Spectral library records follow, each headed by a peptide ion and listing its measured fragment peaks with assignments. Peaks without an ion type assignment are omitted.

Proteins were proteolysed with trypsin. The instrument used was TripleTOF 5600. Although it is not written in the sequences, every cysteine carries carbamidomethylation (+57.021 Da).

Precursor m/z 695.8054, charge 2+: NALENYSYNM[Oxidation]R
136.078 82 imm. Y
158.092 186 a2
186.086 159 b2
215.137 44 internal LE-CO
243.132 120 internal LE
271.177 61 a3
278.111 49 internal NY
281.163 77 b3-H2O
282.144 115 b3-NH3
299.172 465 b3
322.153 46 y2
357.178 33 internal LEN
372.200 55 y3-CH4SO
428.216 126 b4
436.195 148 y3
525.225 77 b5-NH3
535.262 93 y4-CH4SO
542.256 33 b5
599.261 239 y4
603.264 93 y9++
622.297 394 y5-CH4SO
686.291 866 y5
705.313 153 b6
785.360 159 y6-CH4SO
792.360 38 b7
832.334 33 y6-NH3
849.359 465 y6
946.362 49 y7-NH3
955.422 60 b8
963.398 703 y7
1028.439 544 y8-CH4SO
1074.431 66 y8-H2O
1075.407 55 y8-NH3
1092.444 999 y8
1205.525 300 y9
ID confidence: secure, 99%

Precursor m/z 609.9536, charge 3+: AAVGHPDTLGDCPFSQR
110.073 59 imm. H
115.087 38 a2
120.082 21 imm. F
133.043 77 imm. C(cam)
143.083 30 b2
167.093 23 internal GH-CO
175.118 54 y1
195.088 28 internal GH
216.098 33 internal SQ
235.120 49 internal HP
276.063 23 internal DC
296.125 20 internal PDT-H2O
303.180 28 y2
314.134 56 internal PDT
333.089 28 internal GDC
365.194 21 internal AVGH
373.182 31 y3-NH3
390.211 190 y3
408.236 114 a5
436.230 129 b5
460.226 19 b10++
483.708 21 y8++
520.246 26 y4-NH3
537.279 183 y4
597.763 37 b12++
599.268 39 internal PDTLGD
617.302 48 y5-NH3
634.333 999 y5
731.350 53 b8-H2O
749.360 151 b8
794.359 206 y6
834.446 33 a9
843.400 30 y15++
844.445 35 b9-H2O
862.443 128 b9
909.406 55 y7
919.461 83 b10
966.404 126 y8
1034.488 220 b11
1180.556 23 y10
1194.527 144 b12
1392.627 37 y12
1827.859 35 precursor
ID confidence: secure, 99%